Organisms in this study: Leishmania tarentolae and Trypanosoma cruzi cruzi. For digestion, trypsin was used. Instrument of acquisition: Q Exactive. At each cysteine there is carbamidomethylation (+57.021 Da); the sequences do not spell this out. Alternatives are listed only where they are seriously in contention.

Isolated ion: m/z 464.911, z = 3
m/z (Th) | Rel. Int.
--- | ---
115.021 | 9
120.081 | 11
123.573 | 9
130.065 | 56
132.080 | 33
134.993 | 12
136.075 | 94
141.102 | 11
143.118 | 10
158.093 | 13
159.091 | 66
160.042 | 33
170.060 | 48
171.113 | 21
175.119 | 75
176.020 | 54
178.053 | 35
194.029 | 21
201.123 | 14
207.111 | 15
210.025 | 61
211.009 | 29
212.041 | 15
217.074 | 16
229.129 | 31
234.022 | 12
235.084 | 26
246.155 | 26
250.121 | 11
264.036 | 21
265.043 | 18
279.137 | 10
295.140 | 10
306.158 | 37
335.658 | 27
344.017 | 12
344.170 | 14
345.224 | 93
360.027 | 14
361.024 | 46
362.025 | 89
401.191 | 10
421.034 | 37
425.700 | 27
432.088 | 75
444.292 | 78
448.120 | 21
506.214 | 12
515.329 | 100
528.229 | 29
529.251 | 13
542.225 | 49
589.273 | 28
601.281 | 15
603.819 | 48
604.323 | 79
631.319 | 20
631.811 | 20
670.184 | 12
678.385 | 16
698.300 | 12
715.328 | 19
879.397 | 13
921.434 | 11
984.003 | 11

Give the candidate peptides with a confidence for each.
WGREWYAVVAR, probability 99%

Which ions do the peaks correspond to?
m/z 136.075: imm(Y)
m/z 158.093: y1-NH3+
m/z 159.091: imm(W)
m/z 175.119: y1+
m/z 229.129: y2-NH3+
m/z 246.155: y2+
m/z 345.224: y3+
m/z 444.292: y4+
m/z 515.329: y5+
m/z 529.251: b4+
m/z 603.819: y10++
m/z 698.300: b5-NH3+
m/z 715.328: b5+

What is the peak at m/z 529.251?
Peak m/z 529.251 -> b4+: the first 4 residues (WGRE), charge 1+.

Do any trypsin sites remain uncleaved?
missed=1; after R3.

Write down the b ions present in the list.
b4 and b5.

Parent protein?
Uncharacterized protein (ECC02_003325, A0A7J6YAK2, Trypanosoma cruzi), residues 375 to 385; it is shared, with other genes numbering 3.